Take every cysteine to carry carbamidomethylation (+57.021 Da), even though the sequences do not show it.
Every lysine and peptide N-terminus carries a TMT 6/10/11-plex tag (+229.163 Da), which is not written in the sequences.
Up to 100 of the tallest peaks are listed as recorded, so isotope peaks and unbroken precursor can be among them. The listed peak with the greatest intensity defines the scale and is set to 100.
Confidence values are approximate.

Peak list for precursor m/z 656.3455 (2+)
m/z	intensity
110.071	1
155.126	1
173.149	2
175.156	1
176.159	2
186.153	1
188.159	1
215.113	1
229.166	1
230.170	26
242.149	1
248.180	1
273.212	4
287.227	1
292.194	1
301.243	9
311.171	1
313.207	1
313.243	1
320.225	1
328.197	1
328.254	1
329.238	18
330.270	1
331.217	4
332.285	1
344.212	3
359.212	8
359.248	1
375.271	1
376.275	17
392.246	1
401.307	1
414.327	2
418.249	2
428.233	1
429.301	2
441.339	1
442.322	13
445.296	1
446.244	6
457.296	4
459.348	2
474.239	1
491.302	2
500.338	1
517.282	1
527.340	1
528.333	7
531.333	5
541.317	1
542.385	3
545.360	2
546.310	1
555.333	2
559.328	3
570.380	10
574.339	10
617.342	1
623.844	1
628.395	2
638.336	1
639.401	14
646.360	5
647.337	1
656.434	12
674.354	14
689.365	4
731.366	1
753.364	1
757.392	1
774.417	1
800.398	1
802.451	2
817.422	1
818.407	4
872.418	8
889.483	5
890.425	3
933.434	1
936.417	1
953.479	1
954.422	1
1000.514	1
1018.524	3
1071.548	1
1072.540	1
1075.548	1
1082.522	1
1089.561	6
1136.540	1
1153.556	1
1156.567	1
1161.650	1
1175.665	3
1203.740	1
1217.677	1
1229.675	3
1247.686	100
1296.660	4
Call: ESIDM[Oxidation]DK (confidence 99%)
Modifications: oxidation on M5
Explained intensity: 32%
Bond coverage: 6 of 6
Protein's organism: Staphylococcus aureus
Identified fragments:
y1 376.275
y2 491.302
y3 638.336
y4 753.364
y6 953.479
b1 359.212
b2 446.244
b3 559.328
b4 674.354
b6 936.417
y1-NH3 359.248
y3-CH4SO 574.339
y4-CH4SO 689.365
y5-CH4SO 802.451
y6-CH4SO 889.483
b2-H2O 428.233
b3-H2O 541.317
b5-CH4SO 757.392
b6-CH4SO 872.418
a1 331.217
a2 418.249
a3 531.333
a4 646.360
p-H2O^2+ 647.337
intact tag 230.170

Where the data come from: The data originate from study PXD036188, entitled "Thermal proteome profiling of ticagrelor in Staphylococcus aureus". Sampled organism(s): Staphylococcus aureus. Two-dimensional thermal proteome profiling (temperature and ticagrelor concentration) was used to find proteins whose stability or abundance changes when Staphylococcus aureus lysate or live cells are exposed to the antiplatelet drug ticagrelor. This was part of a study of drug combinations in Gram-positive bacteria, where ticagrelor synergised with cationic antibiotics. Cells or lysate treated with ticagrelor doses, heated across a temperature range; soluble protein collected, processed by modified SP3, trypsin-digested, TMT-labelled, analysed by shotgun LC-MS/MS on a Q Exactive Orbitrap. Conditions of this sample: tmt mix: ticagrelor doses and temperatures (2D thermal proteome profiling). The peptides result from digestion with trypsin. Instrument used: Q Exactive.